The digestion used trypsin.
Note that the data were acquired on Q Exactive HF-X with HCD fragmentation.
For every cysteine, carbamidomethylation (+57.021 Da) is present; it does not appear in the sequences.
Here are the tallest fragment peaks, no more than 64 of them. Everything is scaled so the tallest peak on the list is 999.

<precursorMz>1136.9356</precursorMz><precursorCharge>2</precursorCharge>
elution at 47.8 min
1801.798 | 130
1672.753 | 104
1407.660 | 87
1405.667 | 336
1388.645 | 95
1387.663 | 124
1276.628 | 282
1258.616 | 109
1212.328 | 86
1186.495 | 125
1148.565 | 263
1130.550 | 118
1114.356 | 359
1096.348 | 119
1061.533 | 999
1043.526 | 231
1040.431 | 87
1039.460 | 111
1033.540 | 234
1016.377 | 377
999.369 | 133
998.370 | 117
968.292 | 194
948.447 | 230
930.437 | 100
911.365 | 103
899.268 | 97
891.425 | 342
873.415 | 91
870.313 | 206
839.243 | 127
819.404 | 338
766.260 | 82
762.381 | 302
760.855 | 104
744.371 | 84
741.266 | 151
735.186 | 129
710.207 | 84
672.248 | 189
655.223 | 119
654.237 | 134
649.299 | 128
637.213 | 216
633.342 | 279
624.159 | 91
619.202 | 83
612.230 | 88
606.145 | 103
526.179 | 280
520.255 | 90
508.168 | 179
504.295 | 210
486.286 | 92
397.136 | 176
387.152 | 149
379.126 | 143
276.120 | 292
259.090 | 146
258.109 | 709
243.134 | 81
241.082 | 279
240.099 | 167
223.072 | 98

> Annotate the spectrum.
276.12 (y2), 1212.33 (y9), 243.13 (b2), 504.30 (b4), 633.34 (b5), 762.38 (b6), 891.43 (b7), 948.45 (b8), 1061.53 (b9), 1148.57 (b10), 1276.63 (b11), 1405.67 (b12), 999.37 (b16²⁺), 258.11 (y2-H2O), 259.09 (y2-NH3), 387.15 (y3-H2O), 899.27 (y7-H3PO4), 1114.36 (y9-H3PO4), 486.29 (b4-H2O), 744.37 (b6-H2O), 873.42 (b7-H2O), 930.44 (b8-H2O), 1043.53 (b9-H2O), 1130.55 (b10-H2O), 1258.62 (b11-H2O), 1387.66 (b12-H2O), 1388.65 (b12-NH3), 1033.54 (a9), 520.26 (internal EK(+4)EE)

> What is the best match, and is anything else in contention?
* LEK(+4)EEEEGISQES(ph)S(ph)EEEQ [almost certain]

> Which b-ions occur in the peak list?
b2, b4, b5, b6, b7, b8, b9, b10, b11, b12 and b16.